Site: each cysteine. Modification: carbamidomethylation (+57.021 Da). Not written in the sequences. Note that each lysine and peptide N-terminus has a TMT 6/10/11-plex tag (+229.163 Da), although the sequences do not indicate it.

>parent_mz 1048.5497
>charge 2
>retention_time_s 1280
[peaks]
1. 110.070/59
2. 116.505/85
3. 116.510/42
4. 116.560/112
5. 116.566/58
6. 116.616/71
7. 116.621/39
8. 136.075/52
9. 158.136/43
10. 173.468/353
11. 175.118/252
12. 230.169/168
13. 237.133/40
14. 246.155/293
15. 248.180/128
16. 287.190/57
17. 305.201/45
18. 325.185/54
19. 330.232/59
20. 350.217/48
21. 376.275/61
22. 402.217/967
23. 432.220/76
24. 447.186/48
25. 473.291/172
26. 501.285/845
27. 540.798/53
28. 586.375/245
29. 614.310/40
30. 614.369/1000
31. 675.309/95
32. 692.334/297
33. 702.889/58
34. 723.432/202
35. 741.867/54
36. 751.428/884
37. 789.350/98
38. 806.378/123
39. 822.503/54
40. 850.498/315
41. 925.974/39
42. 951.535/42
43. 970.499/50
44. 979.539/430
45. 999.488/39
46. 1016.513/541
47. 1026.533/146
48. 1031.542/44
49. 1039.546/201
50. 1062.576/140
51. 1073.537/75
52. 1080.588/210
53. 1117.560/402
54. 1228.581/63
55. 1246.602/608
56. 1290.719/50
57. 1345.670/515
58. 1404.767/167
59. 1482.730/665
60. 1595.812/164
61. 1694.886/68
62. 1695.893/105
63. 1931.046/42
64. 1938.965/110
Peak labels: 614.369 = b4 | 402.217 = b2 | 751.428 = b5 | 501.285 = b3 | 1482.730 = y13 | 1246.602 = y11 | 1016.513 = y9 | 1345.670 = y12 | 979.539 = b7 | 1117.560 = y10 | 850.498 = b6 | 692.334 = y6 | 246.155 = y2 | 175.118 = y1 | 586.375 = a4 | 1080.588 = b8 | 723.432 = a5 | 1039.546 = prec-18(2+) | 473.291 = a3 | 230.169 = intact tag | 1404.767 = b11 | 1595.812 = y14 | 1062.576 = b8-18 | 806.378 = y7 | 1695.893 = y15 isotope | 789.350 = y7-17 | 675.309 = y6-17 | 432.220 = y4 | 1694.886 = y15 | 1228.581 = y11-18 | 110.070 = imm(H) | 702.889 = b11(2+) | 287.190 = b1 | 741.867 = y13(2+) | 822.503 = a6 | 325.185 = int(PLN) | 540.798 = b8(2+) | 136.075 = imm(Y) | 1290.719 = b10 | 350.217 = int(VIH) | 447.186 = int(PYGE) | 237.133 = int(HV) | 925.974 = b15(2+) | 999.488 = y9-17
Candidates:
1. GDVIHVETPLNPYGEAR (99%)
Molecular formula: C90[13C]4H147N24[15N]O29 | Monoisotopic mass: 2095.0901 Da | Mass error: -2.5 ppm | Share of listed intensity explained: 87% | Cleavages seen: 13 of 16 | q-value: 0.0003 | Source protein: Putative pyridoxal phosphate binding protein (CTHT_0003130, G0RZJ0) | Measured neutral mass: 2095.085 Da | Order taken from the database: P9-L10, P12-Y13, G14-E15

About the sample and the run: Sample organism: Thermochaetoides thermophila. The sample: strain: CGMCC 3.17990; material: mycelium; medium: CCM medium; time: 3 days growth; temperature: 30, 50 and 55 °C mixed in one TMT set; fraction: 12. Proteolysis was carried out with trypsin. Mass spectrometer: Q Exactive Plus. Fragmentation method: HCD.